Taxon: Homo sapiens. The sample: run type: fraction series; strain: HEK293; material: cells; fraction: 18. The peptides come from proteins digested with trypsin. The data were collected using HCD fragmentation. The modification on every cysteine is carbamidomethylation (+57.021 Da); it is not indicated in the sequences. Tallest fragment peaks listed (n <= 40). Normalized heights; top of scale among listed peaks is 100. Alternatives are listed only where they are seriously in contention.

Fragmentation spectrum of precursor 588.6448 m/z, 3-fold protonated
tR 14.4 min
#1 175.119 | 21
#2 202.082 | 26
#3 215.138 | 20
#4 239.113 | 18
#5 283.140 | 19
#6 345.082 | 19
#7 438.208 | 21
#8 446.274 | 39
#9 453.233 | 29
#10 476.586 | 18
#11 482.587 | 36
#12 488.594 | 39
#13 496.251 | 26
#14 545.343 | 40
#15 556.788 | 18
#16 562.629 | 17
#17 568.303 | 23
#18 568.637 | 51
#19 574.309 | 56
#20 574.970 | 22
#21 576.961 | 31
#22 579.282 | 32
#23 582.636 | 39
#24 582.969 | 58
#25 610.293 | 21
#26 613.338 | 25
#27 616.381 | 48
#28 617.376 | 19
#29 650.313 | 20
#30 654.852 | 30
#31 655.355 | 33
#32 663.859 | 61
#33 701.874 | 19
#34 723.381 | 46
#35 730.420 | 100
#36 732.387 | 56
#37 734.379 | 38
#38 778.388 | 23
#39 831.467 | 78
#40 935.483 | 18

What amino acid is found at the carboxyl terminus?
Arginine, written R.

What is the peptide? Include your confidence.
1. (carb)-ASVHTLSGHTNAVATVR 99%

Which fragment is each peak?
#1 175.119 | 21 y1
#2 202.082 | 26 b2
#3 215.138 | 20 TL internal
#4 239.113 | 18 HT internal
#5 283.140 | 19 b3-H2O
#6 345.082 | 19 none
#7 438.208 | 21 b4
#8 446.274 | 39 y4
#9 453.233 | 29 none
#10 476.586 | 18 none
#11 482.587 | 36 none
#12 488.594 | 39 y14+++
#13 496.251 | 26 none
#14 545.343 | 40 y5
#15 556.788 | 18 y11++
#16 562.629 | 17 none
#17 568.303 | 23 none
#18 568.637 | 51 none
#19 574.309 | 56 none
#20 574.970 | 22 none
#21 576.961 | 31 none
#22 579.282 | 32 none
#23 582.636 | 39 precursor-H2O+++
#24 582.969 | 58 precursor-NH3+++
#25 610.293 | 21 b12++
#26 613.338 | 25 y12++
#27 616.381 | 48 y6
#28 617.376 | 19 none
#29 650.313 | 20 none
#30 654.852 | 30 y13-H2O++
#31 655.355 | 33 y13-NH3++
#32 663.859 | 61 y13++
#33 701.874 | 19 none
#34 723.381 | 46 y14-H2O++
#35 730.420 | 100 y7
#36 732.387 | 56 y14++
#37 734.379 | 38 none
#38 778.388 | 23 b8-H2O
#39 831.467 | 78 y8
#40 935.483 | 18 none